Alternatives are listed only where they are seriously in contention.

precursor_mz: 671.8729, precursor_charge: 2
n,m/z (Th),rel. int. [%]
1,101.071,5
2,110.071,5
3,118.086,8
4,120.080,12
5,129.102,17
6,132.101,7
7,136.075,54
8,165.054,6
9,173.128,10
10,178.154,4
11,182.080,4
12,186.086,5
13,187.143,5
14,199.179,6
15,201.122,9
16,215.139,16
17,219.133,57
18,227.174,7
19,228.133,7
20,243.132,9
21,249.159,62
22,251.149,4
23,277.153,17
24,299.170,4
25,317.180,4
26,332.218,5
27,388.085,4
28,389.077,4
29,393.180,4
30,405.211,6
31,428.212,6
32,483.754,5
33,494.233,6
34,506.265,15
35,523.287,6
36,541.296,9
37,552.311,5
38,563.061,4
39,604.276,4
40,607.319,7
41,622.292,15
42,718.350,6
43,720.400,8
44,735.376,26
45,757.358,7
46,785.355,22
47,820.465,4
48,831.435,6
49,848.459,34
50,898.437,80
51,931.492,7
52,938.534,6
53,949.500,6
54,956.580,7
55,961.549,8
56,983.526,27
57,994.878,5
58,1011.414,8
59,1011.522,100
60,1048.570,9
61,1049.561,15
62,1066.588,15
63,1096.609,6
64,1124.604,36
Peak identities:
  118.09 y1
  219.13 y2
  332.22 y3
  938.53 y8
  1066.59 y9
  277.15 b2
  405.21 b3
  785.36 b6
  393.18 b6^2
  898.44 b7
  1011.52 b8
  506.27 b8^2
  1124.60 b9
  201.12 y2-18
  1048.57 y9-18
  1049.56 y9-17
  249.16 a2
  757.36 a6
  983.53 a8
  1096.61 a9
  187.14 internal LT-28
  199.18 internal LL-28
  215.14 internal LT
  227.17 internal LL
  251.15 internal HL
  494.23 internal DQHL
  101.07 immonium Q
  110.07 immonium H
  136.08 immonium Y
Likeliest peptide: YLQDQHLLLTV [0.99]
PTMs: none
Formula: C62H99N15O18
Matched intensity: 69%
Observed mass: 1341.731 Da
Residues whose order the peaks leave open: Y1-L2, D4-H6

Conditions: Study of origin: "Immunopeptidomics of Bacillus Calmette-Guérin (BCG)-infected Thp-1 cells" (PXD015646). Conditions of this sample: organism: Homo sapiens infected with Mycobacterium bovis BCG; strain: THP-1; material: macrophage-like cells (PMA-differentiated); treatment: infection with BCG-GFP; extract: HLA class I-bound peptides (W6/32 immunoprecipitation); fraction: pooled odd HPLC fractions. The peptides under study were measured in the absence of a protease digestion step. Measured on Orbitrap Fusion Lumos.